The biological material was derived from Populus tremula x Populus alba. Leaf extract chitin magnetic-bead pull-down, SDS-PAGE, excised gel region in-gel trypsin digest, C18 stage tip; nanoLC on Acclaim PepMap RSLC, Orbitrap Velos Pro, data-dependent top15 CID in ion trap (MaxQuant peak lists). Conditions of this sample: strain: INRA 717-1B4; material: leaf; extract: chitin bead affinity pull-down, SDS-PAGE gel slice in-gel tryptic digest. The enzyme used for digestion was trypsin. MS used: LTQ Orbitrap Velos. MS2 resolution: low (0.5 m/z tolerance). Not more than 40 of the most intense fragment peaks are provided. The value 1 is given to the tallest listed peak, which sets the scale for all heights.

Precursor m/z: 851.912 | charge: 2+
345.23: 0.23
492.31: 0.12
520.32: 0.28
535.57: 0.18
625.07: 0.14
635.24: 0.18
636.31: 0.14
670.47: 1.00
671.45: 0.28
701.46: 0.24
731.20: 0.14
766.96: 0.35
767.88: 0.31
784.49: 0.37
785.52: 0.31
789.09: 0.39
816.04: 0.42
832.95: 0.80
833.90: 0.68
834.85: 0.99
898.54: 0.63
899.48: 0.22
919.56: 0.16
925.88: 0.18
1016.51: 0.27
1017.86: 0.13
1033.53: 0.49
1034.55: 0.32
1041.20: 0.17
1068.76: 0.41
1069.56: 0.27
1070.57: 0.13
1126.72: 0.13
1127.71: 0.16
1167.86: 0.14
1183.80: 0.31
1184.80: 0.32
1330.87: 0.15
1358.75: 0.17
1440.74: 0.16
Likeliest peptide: [+57.0215]-SNNFDGLNNPDIVAR, probability 65%
Identified fragments:
670.47 y6
784.49 y7
898.54 y8
1068.76 y10
1183.80 y11
1330.87 y12
520.32 b4
635.24 b5
919.56 b8
1033.53 b9
1358.75 b12
1016.51 b9-NH3
1440.74 b13-NH3
492.31 a4
345.23 a3 or y3
671.45 y6 M+1
899.48 y8 M+1
1034.55 b9 M+1